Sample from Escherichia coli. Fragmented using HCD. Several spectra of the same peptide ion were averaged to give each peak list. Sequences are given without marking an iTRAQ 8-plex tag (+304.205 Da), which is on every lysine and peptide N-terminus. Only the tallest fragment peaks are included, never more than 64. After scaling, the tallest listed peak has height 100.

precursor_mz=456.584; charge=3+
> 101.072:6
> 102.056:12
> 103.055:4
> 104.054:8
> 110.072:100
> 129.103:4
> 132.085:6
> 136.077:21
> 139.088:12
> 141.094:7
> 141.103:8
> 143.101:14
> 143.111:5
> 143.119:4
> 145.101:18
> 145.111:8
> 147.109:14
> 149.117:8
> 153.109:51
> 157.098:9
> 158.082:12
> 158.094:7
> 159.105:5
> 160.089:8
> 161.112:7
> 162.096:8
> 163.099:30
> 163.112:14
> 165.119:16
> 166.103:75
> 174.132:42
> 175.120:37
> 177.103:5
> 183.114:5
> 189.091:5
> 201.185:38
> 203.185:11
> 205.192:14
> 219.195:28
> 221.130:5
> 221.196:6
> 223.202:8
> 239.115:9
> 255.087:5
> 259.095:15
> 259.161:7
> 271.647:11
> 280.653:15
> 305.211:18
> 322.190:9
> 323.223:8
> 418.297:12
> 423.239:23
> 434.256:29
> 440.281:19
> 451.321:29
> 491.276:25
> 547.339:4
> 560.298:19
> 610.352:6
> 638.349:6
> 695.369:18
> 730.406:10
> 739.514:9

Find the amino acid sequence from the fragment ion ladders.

The 3+ precursor ion, m/z 456.584, has neutral mass 1366.730 Da.

Reading from the C-terminal end, the y series starts at water plus a proton (19.018):
y1 175.120: +156.102 = R
y2 322.190: +147.070 = F
y3 423.239: +101.049 = T
y4 560.298: +137.059 = H
y6 730.406: +170.108 = a gap, perhaps A + V, or G + L/I
MH+ minus the last y ion: 637.33 = a gap, perhaps M(+15.99) + W, after taking off the terminal +304.21

Stepping through the b ions from the N-terminus, beginning from a proton (1.007):
b1 434.256: +433.249 = E with the terminal +304.21
b2 491.276: +57.020 = G
b3 638.349: +147.073 = F
b4 695.369: +57.020 = G

Between the cleavages of b 695.369 and y 560.298, by the precursor mass: 113.08 = L/I

The matching sequence is EGFGIHTFR, which has a calculated mass of 1366.730 Da. The ladders do not distinguish L from I.

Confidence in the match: firm, 99%
Peak annotations: 175.120 -> y1; 322.190 -> y2; 423.239 -> y3; 560.298 -> y4; 280.653 -> y4++; 730.406 -> y6; 434.256 -> b1; 491.276 -> b2; 638.349 -> b3; 695.369 -> b4; 158.094 -> y1-NH3; 271.647 -> y4-H2O++; 610.352 -> a3; 102.056 -> immonium E; 110.072 -> immonium H; 305.211 -> intact tag